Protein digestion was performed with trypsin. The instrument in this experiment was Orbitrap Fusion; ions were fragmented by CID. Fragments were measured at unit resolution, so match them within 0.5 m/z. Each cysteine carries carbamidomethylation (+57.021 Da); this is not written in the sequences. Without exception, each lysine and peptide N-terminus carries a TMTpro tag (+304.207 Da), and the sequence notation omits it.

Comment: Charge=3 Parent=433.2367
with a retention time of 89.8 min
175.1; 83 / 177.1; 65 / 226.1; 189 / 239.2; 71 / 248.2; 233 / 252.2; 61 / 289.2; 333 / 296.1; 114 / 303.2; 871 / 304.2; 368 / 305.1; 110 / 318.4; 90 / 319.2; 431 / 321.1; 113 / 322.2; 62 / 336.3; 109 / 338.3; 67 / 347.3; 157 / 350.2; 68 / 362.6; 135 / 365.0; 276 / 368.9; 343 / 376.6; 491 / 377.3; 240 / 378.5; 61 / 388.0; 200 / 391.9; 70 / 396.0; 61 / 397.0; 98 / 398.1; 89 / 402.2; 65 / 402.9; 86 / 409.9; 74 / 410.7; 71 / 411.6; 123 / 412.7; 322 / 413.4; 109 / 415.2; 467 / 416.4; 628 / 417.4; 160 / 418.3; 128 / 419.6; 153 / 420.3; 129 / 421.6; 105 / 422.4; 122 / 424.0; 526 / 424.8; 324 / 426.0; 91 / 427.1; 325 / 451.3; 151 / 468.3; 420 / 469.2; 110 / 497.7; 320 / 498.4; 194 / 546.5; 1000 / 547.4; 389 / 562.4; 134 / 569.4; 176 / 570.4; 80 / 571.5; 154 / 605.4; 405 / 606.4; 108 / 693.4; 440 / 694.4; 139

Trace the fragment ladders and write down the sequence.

The precursor appears at m/z 433.2367 with charge 3+; its neutral mass is 1296.688 Da.

Beginning at water plus a proton (19.018), read the y ions from the C-terminus:
y1 175.1: +156.1 = R
y2 304.2: +129.1 = E
y4 546.5: +242.3 = perhaps E + L/I, or N + Q (order unknown)
y5 693.4: +146.9 = F
How far from the last y ion to MH+? 604.3 = perhaps H + Y, or N + W, after taking off the terminal +304.21 (order unknown)

b ions, from the N-terminus, starting at a proton (1.007):
b1 468.3: +467.3 = Y with the terminal +304.21
b2 605.4: +137.1 = H

Reading, N- to C-terminus: YHF[gap 242.3]ER (unresolved stretches are given as masses).

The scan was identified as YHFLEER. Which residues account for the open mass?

Gap 242.3 -> LE (242.127)
Calculated mass 1296.679 Da; observed 1296.688 Da.

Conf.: strong, 90%
Assigned peaks: {"175.1": "y1", "304.2": "y2", "546.5": "y4", "693.4": "y5", "347.3": "y5++", "468.3": "b1", "605.4": "b2", "303.2": "b2++", "497.7": "b5++", "562.4": "b6++", "338.3": "y5-H2O++", "469.2": "b1 isotope", "547.4": "y4 isotope", "606.4": "b2 isotope", "694.4": "y5 isotope"}